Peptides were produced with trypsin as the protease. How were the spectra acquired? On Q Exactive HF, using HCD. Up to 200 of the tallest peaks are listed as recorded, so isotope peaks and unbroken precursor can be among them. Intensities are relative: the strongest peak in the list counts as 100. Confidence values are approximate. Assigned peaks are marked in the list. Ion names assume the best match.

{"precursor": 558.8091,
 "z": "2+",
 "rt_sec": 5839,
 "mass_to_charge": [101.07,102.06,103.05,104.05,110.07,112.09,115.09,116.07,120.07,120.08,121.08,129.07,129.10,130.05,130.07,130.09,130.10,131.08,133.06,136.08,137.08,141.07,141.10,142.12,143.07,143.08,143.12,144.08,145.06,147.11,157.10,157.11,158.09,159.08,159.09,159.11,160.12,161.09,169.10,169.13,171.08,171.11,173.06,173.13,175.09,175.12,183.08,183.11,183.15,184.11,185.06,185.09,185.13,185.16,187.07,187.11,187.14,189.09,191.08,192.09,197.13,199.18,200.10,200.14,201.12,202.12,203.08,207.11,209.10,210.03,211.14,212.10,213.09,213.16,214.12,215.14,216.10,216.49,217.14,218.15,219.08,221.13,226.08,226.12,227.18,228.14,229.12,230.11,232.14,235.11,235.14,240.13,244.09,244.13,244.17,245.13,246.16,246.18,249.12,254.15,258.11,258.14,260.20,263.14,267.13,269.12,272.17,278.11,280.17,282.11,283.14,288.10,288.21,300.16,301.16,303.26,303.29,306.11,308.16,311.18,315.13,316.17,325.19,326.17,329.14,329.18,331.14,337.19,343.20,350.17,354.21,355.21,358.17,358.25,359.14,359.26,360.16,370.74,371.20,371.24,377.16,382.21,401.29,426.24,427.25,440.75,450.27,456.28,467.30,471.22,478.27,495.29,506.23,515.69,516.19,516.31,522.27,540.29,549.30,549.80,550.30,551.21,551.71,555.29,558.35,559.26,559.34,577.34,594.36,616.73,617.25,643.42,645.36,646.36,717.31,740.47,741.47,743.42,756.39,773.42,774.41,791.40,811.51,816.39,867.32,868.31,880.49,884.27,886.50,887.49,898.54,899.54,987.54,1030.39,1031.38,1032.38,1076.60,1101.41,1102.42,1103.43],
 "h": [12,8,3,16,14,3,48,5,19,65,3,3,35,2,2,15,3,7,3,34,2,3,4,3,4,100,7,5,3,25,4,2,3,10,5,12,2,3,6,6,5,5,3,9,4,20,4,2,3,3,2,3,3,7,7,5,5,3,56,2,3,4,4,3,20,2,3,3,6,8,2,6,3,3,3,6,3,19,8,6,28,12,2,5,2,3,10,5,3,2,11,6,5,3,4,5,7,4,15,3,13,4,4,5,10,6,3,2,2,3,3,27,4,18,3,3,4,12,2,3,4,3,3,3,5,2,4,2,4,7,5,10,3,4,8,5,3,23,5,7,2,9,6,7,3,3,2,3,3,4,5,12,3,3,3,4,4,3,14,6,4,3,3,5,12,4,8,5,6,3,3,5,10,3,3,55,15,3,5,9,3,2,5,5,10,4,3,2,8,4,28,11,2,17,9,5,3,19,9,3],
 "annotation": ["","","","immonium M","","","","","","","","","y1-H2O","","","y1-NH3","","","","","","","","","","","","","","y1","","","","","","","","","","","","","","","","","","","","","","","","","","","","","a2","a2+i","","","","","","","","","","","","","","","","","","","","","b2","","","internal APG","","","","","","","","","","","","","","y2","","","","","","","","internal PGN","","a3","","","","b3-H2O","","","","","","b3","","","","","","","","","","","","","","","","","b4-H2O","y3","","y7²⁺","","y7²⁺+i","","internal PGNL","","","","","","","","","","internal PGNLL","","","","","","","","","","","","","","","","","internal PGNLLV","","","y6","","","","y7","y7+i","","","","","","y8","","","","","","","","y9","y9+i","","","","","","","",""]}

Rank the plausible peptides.
SMSAPGNLLVK
Chance of being right: 0.99

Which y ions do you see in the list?
y1, y2, y3, y6, y7, y8 and y9.

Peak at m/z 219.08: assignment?
m/z 219.08 is b2: the first 2 residues (SM), charge 1+.